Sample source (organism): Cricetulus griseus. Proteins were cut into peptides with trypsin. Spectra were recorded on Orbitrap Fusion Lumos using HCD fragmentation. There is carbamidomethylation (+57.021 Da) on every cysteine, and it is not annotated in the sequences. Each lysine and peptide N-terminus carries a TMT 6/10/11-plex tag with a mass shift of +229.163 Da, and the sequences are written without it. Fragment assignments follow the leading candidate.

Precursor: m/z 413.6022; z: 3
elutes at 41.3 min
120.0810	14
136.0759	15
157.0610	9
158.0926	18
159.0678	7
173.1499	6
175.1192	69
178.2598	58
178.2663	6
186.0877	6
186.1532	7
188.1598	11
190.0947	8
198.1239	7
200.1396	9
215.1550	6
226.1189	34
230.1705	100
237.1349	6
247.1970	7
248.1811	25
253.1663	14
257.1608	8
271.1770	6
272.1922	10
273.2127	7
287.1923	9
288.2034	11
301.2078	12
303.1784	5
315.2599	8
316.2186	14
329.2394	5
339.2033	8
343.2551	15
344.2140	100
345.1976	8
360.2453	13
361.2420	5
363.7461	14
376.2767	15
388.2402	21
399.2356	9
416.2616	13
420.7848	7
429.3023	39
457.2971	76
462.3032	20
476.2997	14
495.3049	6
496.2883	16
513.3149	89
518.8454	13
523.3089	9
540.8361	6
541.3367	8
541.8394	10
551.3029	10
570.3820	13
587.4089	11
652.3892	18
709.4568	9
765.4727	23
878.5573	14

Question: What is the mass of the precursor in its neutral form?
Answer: Applying (m/z − 1.00728) × 3 yields 1237.785 Da.

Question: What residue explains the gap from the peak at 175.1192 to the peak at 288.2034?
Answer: The gap equals 113.0842 and corresponds to leucine or isoleucine (L/I), which has a residue mass of 113.0841.

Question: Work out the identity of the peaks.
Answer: 158.0926 [y1-NH3+] | 175.1192 [y1+] | 198.1239 [internal PQ-CO] | 226.1189 [internal PQ] | 230.1705 [cleaved tag] | 257.1608 [y4++] | 271.1770 [y2-NH3+] | 288.2034 [y2+] | 316.2186 [a1+] | 339.2033 [internal PQL] | 344.2140 [b1+] | 363.7461 [b4++] | 399.2356 [y3-NH3+] | 416.2616 [y3+] | 429.3023 [a2+] | 457.2971 [b2+] | 476.2997 [b6++] | 495.3049 [y4-H2O+] | 496.2883 [y4-NH3+] | 513.3149 [y4+] | 570.3820 [b3+] | 652.3892 [y5-NH3+] | 709.4568 [b4-NH3+] | 765.4727 [y6-NH3+] | 878.5573 [y7-NH3+]

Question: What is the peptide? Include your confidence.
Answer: NILRPQLR (firm)